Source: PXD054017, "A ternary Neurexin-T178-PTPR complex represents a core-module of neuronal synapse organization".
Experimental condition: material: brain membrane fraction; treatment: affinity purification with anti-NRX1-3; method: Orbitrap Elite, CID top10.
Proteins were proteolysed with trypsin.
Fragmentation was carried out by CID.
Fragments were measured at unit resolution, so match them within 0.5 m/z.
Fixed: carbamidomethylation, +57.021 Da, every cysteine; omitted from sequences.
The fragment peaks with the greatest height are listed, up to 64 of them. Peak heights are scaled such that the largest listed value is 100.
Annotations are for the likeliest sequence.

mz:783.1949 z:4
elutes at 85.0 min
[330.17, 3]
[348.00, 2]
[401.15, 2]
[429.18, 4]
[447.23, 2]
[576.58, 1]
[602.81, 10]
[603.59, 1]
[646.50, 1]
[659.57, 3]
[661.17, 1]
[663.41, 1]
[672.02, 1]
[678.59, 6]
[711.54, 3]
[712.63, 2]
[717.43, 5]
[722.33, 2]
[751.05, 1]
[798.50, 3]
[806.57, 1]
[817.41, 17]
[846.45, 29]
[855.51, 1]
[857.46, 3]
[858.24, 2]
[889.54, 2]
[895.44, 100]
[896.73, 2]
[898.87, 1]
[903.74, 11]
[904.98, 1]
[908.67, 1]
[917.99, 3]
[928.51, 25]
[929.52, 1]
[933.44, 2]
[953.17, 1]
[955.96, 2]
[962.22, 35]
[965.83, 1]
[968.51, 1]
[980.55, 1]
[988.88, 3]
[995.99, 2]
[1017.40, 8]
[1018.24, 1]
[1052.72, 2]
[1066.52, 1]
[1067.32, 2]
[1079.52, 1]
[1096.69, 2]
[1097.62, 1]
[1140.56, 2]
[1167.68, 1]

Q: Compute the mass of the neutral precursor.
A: The expression (m/z − 1.00728) × 4 evaluates to 3128.750 Da.

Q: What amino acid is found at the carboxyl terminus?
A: It is arginine (R).

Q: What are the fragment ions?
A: y17^2 = 903.74, y17^3 = 602.81, y19^2 +GL = 988.88, y19^3 = 659.57, y20^2 +G = 1017.40, y20^3 = 678.59, y22^2 +FV = 1140.56, y24^3 +GL = 817.41, y26^3 +FS = 895.44, y27^3 +V = 928.51, y28^3 +T = 962.22, b3-H2O = 330.17, b4-H2O = 429.18

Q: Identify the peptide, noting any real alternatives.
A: {"DMTVFSGLFVGGLPPELRAAALKLTLASVR": 0.99}